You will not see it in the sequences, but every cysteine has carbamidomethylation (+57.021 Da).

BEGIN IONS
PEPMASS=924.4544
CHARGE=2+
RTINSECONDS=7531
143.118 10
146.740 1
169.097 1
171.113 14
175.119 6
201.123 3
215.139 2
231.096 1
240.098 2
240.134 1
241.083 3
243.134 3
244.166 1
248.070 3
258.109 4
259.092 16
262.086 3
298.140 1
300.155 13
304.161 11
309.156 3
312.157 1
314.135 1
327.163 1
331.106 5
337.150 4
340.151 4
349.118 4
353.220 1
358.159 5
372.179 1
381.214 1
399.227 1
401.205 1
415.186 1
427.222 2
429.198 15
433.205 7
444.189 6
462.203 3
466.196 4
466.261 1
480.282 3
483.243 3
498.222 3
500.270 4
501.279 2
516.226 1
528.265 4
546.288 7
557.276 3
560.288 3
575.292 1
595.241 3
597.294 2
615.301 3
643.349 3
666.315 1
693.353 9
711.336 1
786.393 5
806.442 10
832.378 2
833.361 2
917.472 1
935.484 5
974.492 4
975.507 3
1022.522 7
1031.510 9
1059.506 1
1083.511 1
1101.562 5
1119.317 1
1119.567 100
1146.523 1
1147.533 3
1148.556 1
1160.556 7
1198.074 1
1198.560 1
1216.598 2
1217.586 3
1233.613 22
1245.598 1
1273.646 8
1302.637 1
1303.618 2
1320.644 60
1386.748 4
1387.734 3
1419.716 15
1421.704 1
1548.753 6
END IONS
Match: GLEEVSNPSELFLEER, 0.99
Modifications: none
Calculated monoisotopic mass: 1846.8949 Da
Cleavages seen: 14 of 15
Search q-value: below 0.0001
Neutral mass: 1846.894 Da
Order not fixed by the main ion series: G1-L2
Fragment matches: 143.118 a2; 171.113 b2; 175.119 y1; 215.139 internal LE-CO; 231.096 internal EE-CO; 241.083 internal EE-H2O; 243.134 internal LE; 259.092 internal EE; 300.155 b3; 304.161 y2; 314.135 internal PSE; 340.151 internal EEV-H2O; 358.159 internal EEV; 372.179 internal LEE; 401.205 a4; 427.222 internal PSEL; 429.198 b4; 433.205 y3; 500.270 a5; 528.265 b5; 546.288 y4; 560.288 y9 2+; 597.294 b6-H2O; 615.301 b6; 693.353 y5; 711.336 b7-H2O; 806.442 y6; 917.472 y7-H2O; 935.484 y7; 1022.522 y8; 1101.562 y9-H2O; 1119.567 y9; 1233.613 y10; 1303.618 y11-NH3; 1320.644 y11; 1419.716 y12; 1548.753 y13

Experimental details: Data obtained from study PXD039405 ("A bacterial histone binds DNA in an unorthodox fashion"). Experimental condition: organism: Bdellovibrio bacteriovorus; material: cells; extract: whole cell extract; method: Q Exactive, HCD, 120 min gradient. The peptides result from digestion with trypsin. Which fragmentation method? HCD.